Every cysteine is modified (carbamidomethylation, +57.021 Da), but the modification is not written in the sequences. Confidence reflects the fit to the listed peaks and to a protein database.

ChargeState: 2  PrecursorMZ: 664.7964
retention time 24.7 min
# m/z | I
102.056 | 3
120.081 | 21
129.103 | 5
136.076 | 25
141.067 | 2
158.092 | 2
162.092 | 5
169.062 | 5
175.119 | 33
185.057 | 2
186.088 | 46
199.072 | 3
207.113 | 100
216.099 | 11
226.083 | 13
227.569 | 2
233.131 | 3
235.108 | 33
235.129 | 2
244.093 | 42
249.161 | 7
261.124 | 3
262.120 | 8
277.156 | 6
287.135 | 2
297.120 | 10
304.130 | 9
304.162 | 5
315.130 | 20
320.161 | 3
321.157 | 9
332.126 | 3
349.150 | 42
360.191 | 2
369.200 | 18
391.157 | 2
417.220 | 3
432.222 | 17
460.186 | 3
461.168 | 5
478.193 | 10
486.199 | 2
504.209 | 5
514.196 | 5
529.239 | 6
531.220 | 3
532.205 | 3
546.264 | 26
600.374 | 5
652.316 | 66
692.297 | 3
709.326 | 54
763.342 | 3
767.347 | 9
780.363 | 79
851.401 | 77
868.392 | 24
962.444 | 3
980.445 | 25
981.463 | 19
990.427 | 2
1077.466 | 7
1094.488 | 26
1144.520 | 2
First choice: SFNEAAYNGAER
Confidence: 99%
Modified residues: none
Error: -0.8 ppm
Intensity explained: 73%
Backbone bonds with an ion: 9 of 11
Measured neutral mass: 1327.578 Da
Peak labels:
102.056 → imm E
120.081 → imm F
136.076 → imm Y
158.092 → y1-NH3
175.119 → y1
207.113 → a2
216.099 → internal NE-CO
226.083 → internal NE-H2O
235.108 → b2
244.093 → internal NE
262.120 → internal FN
287.135 → y2-NH3
297.120 → internal NEA-H2O
304.162 → y2
315.130 → internal NEA
321.157 → a3
332.126 → b3-NH3
349.150 → b3
432.222 → y4
460.186 → b4-H2O
461.168 → b4-NH3
478.193 → b4
529.239 → y5-NH3
531.220 → b5-H2O
532.205 → b5-NH3
546.264 → y5
692.297 → y6-NH3
709.326 → y6
763.342 → y7-NH3
780.363 → y7
851.401 → y8
980.445 → y9
1077.466 → y10-NH3
1094.488 → y10
Probably co-isolated: ANYLTDPADGHR/2 at m/z 665.31, with b2 186.088, y3 369.200, y6 652.316, y7 767.347, y8 868.392

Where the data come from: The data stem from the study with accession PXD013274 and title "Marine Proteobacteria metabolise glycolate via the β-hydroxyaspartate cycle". Species sampled: Paracoccus denitrificans PD1222. The sample: strain: PD1222; material: cells; time: mid-exponential phase; extract: SDS lysate, tryptic peptides (SP3). The protein sample was treated with trypsin for digestion. The instrument used was Q Exactive.